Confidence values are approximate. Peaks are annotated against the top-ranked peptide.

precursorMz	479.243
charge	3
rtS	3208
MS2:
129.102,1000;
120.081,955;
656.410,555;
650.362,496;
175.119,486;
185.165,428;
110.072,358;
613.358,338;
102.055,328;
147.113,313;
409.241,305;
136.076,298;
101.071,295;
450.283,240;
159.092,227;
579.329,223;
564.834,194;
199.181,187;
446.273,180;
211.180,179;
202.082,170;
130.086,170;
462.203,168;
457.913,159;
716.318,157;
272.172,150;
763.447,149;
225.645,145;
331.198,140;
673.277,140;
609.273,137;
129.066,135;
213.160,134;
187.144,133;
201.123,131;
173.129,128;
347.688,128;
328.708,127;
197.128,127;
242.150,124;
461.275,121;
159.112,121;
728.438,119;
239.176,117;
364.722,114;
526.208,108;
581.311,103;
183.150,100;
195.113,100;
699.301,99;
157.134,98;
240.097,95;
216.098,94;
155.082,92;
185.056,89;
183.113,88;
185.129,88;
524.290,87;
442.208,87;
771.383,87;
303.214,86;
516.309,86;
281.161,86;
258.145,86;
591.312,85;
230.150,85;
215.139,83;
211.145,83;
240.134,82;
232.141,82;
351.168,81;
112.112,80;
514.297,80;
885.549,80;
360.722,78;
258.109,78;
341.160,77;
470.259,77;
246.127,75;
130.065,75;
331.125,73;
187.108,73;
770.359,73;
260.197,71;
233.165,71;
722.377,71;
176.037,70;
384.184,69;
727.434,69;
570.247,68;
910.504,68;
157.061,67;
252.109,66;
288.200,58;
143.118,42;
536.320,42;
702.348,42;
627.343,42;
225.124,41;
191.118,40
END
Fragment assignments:
102.06,imm. E
110.07,imm. H
120.08,imm. F
175.12,y(1)
176.04,b(1)
225.65,y(3)^2+
281.16,y(4)-H2O^2+
303.21,y(2)
450.28,y(3)
457.91,p-CH4SO^3+
524.29,y(8)^2+
526.21,b(4)
579.33,y(4)
581.31,y(9)^2+
650.36,y(5)
673.28,b(5)
763.45,y(6)
Best hit: [+27.9949]-M[+15.9949]VNHFIAEFKR
Match probability: 0.90
Other contenders: none
Theoretical neutral mass: 1434.7078 Da; Share of listed intensity explained: 28%; Bond coverage: 10 of 10; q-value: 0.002; Measured neutral mass: 1434.707 Da; Order not shown by the fragments: none

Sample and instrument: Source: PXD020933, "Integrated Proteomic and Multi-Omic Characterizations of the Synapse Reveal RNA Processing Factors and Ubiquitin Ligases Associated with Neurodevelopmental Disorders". The study covers Homo sapiens and Mus musculus. Experimental condition: strain: hiPSC-derived induced neurons; material: induced neurons; time: 3 weeks; extract: postsynaptic density fraction. The enzyme used for digestion was trypsin. MS2 spectra: HCD, acquired on Q Exactive.